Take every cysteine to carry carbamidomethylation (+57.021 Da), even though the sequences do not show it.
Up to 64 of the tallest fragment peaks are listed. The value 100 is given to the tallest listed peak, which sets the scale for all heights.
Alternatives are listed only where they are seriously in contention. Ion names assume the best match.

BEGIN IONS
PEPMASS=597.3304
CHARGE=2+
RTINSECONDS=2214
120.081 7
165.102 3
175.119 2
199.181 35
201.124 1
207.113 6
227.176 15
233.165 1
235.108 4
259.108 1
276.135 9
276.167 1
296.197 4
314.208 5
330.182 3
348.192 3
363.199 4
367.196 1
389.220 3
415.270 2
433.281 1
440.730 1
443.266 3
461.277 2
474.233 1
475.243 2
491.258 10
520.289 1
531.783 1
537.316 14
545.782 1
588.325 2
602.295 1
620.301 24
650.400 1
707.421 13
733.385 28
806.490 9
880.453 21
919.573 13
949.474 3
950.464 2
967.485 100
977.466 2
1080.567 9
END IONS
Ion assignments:
175.12,y(1)+
276.17,y(2)+
363.20,y(3)+
491.26,y(4)+
620.30,y(5)+
733.39,y(6)+
367.20,y(6)++
880.45,y(7)+
440.73,y(7)++
967.49,y(8)+
1080.57,y(9)+
227.18,b(2)+
314.21,b(3)+
461.28,b(4)+
474.23,y(4)-NH3+
602.30,y(5)-H2O+
949.47,y(8)-H2O+
950.46,y(8)-NH3+
475.24,y(8)-H2O++
531.78,y(9)-H2O++
296.20,b(3)-H2O+
443.27,b(4)-H2O+
199.18,a(2)+
433.28,a(4)+
588.33,p-H2O++
201.12,internal-LS
207.11,internal-SF-CO
235.11,internal-SF
330.18,internal-LSF-H2O
348.19,internal-LSF
120.08,imm. F
Proposed sequence: LLSFLEQSTR
Match confidence: 99%
Molecular formula: C53H88N14O17 | Precursor error: +0.9 ppm | Explained intensity: 80% | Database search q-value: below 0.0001 | Protein match: Thymidylate synthase ThyX (thyX, A0A0D8FYU4) | Protein positions: 122-131 | Species: Ferrimicrobium acidiphilum | Stretches of unproven order: none
Likely co-fragmented peptide: FQLVGIPPAPR (2+, m/z 597.85): b(2)+ 276.14, b(3)+ 389.22, y(5)+ 537.32, y(6)+ 650.40, y(7)+ 707.42, y(8)+ 806.49, y(9)+ 919.57

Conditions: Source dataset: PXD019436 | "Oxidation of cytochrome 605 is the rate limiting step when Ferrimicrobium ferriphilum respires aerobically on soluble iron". Sample from Ferrimicrobium acidiphilum DSM 19497. Sample details: strain: DSM 19497; material: cells. Protease: trypsin. MS instrument: Orbitrap Fusion | fragmentation: HCD.